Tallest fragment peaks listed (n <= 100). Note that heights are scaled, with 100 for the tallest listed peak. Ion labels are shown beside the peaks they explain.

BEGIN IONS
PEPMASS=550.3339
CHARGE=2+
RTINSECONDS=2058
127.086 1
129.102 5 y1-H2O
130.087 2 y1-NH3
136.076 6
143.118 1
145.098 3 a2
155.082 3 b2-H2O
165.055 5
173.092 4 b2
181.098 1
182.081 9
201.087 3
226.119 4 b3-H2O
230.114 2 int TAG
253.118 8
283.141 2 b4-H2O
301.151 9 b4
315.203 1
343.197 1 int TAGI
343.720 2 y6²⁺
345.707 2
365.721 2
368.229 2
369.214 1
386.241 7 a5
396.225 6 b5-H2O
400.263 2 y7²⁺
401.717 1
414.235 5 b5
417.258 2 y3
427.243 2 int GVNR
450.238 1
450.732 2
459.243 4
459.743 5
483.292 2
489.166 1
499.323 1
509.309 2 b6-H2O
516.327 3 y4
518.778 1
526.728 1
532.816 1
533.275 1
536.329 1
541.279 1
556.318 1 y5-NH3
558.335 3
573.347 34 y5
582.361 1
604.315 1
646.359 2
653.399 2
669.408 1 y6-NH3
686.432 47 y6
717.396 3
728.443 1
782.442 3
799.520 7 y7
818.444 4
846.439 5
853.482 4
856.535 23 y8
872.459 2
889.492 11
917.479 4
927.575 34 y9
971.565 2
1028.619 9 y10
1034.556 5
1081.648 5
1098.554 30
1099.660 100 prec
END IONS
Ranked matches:
1. ATAGIIGVNRK: 99%
Elemental formula: C47H86N16O14; Monoisotopic mass: 1098.6509 Da; Mass error: +2.1 ppm; Share of listed intensity explained: 68%; Bonds covered: 8 of 10; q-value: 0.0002; Precursor neutral mass: 1098.653 Da; Order not shown by the fragments: N9-K11

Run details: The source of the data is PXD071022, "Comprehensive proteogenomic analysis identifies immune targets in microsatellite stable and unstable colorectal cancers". The specimen is from Homo sapiens. Recorded for this sample: material: primary tumor tissue (colon); clinical group: colorectal adenocarcinoma; extract: HLA class I peptides (W6/32 immunoprecipitation). Digestion protocol: none (no protease). Instrument | Orbitrap Ascend.